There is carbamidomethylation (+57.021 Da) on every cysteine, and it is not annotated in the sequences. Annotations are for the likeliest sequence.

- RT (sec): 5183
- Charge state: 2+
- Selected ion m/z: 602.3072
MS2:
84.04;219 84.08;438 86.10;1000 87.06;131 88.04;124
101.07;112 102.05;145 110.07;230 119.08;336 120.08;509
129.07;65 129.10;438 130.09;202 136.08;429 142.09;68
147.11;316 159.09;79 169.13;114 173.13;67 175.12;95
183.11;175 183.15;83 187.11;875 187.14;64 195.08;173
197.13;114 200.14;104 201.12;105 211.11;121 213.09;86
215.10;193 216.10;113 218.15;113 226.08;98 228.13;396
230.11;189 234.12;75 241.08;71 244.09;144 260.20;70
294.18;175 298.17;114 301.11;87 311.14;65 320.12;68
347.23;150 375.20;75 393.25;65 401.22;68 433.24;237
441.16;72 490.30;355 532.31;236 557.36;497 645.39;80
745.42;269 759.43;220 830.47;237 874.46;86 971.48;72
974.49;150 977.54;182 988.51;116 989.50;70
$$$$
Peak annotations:
ion	m/z
imm. Q-NH3	84.04
imm. K-NH3	84.08
imm. Q	101.07
imm. F	120.08
y1-H2O	129.10
y1-NH3	130.09
imm. Y	136.08
y1	147.11
b2-NH3	213.09
b2	230.11
y2	294.18
y3	393.25
y4	490.30
y8	974.49
Best match: TQSSYFPVFK (confidence 90%) / DVNEGMPLSLK at M+1 (confidence 5%)
The fragments do not clearly separate these candidates.
Mods: none
Calculated mass: 1202.5972 Da
Mass error: +2.2 ppm
Share of listed intensity explained: 30%
Cleavages seen: 5 of 9
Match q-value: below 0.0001
Organism: Mytilus edulis
Residues the ladder does not order: T1-Q2, S3-F6
Further peaks fit a co-eluting peptide: LNFANIVSQAK [z=2] - y2 218.15, b2 228.13, b3 375.20, y4 433.24, y5 532.31, y7 759.43, y8 830.47, y9 977.54

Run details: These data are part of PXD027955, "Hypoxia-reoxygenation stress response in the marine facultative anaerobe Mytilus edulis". Sampled organism(s): Mytilus edulis. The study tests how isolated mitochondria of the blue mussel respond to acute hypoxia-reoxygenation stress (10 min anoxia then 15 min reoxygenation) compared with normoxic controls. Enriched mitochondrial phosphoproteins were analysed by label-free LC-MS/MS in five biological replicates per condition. Recorded for this sample: material: digestive gland mitochondria; extract: phosphoprotein enrichment; treatment: normoxic control. The proteins had been digested by trypsin. Analysis was carried out on Q Exactive.